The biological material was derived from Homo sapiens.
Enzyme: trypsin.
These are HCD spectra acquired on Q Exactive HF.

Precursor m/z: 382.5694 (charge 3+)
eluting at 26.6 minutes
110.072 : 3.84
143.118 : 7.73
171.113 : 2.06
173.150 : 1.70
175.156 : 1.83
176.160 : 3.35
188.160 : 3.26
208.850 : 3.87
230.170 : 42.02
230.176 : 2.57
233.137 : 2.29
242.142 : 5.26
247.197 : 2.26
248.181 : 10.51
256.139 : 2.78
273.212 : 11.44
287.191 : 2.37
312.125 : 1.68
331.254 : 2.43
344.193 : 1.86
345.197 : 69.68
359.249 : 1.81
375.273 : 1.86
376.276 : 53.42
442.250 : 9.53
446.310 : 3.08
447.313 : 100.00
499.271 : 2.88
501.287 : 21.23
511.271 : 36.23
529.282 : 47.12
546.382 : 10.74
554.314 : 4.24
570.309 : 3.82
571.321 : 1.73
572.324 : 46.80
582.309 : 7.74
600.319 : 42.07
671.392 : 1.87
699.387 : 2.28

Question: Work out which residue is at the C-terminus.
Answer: Lysine, i.e. K.

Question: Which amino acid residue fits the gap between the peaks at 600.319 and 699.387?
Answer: The separation is 99.068, consistent with valine (V) at residue mass 99.068.

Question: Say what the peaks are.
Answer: 376.28 -> y1 +K(tmt); 447.31 -> y2 +A; 546.38 -> y3 +V; 345.20 -> b1 +(tmt)-D; 442.25 -> b2 +P; 529.28 -> b3 +S; 600.32 -> b4 +A; 699.39 -> b5 +V; 359.25 -> y1-NH3; 511.27 -> b3-H2O; 582.31 -> b4-H2O; 501.29 -> a3; 572.32 -> a4; 671.39 -> a5; 143.12 -> int AV-CO; 171.11 -> int AV; 230.17 -> intact tag

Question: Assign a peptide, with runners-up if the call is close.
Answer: {"(tmt)-DPSAVAK(tmt)": "very strong"}

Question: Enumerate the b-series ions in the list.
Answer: b1, b2, b3, b4 and b5.

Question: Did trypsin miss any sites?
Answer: Missed sites: 0.